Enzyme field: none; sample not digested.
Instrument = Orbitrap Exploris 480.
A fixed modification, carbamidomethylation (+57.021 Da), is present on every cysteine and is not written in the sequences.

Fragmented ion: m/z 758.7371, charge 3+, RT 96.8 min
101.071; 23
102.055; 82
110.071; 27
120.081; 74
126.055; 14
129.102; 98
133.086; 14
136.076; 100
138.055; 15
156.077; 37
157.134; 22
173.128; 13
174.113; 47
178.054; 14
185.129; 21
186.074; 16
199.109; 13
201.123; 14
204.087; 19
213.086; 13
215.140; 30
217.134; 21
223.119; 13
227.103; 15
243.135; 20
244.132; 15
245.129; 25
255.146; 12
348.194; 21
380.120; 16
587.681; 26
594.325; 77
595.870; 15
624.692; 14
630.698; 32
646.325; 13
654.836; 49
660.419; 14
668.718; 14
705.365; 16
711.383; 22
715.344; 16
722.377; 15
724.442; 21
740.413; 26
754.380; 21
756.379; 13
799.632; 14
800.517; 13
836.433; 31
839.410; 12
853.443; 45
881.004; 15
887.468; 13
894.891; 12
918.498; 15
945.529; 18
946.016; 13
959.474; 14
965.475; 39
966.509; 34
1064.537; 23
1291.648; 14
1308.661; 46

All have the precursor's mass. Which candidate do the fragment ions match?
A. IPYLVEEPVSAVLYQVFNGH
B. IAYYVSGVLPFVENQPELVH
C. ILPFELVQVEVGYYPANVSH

Which one? B, IAYYVSGVLPFVENQPELVH. Number of matched b and y ions: 1 for A, 14 for B and 1 for C.

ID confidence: 99%
Annotated peaks: y1 156.077, y2 255.146, y5 594.325, y6 722.377, y7 836.433, y8 965.475, y9 1064.537, y11 1308.661, y11^2 654.836, y12^2 711.383, b2 185.129, b3 348.194, b7 754.380, b8 853.443, y6-NH3 705.365, y11-NH3 1291.648, y11-NH3^2 646.325, a2 157.134, PE-CO internal 199.109, EL-CO internal 215.140, PF-CO internal 217.134, PE internal 227.103, EL internal 243.135, VSG internal 244.132, PF internal 245.129, PFVENQ internal 715.344, imm Q 101.071, imm E 102.055, imm H 110.071, imm F 120.081, imm Y 136.076